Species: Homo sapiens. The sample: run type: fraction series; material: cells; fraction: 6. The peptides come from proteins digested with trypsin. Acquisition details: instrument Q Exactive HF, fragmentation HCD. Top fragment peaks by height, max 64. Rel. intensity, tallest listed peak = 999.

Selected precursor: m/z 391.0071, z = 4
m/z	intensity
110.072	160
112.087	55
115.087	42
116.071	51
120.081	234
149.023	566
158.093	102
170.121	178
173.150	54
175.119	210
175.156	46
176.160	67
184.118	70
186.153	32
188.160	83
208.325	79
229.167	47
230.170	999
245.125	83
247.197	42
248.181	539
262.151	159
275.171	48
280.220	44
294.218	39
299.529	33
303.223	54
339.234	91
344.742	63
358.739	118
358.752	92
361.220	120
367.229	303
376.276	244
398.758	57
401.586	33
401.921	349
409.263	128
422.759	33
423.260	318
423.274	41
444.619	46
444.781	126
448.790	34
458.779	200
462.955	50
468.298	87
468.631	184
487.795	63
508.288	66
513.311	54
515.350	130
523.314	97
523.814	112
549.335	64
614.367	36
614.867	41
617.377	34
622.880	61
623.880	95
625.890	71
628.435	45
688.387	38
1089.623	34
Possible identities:
* [+229.1629]-K[+229.1629]EEAIRK[+229.1629] [98%]
Mods: a TMT 6/10/11-plex tag on the N-terminus, a TMT 6/10/11-plex tag on K1 and a TMT 6/10/11-plex tag on K7; Molecular formula: C61[13C]12H128N15[15N]3O18; Precursor mass error: +1.6 ppm; Explained intensity: 30%; Source protein: Desmoplakin (DSP, P15924); Protein positions: 1874-1880; Organism: Homo sapiens
Marked peaks:
  376.276 y_1
  358.752 y_4^2
  423.274 y_5^2
  487.795 y_6^2
  294.218 b_1^2
  358.739 b_2^2
  423.260 b_3^2
  458.779 b_4^2
  515.350 y_2-17
  628.435 y_3-17
  112.087 Imm-R-17
  230.170 intact tag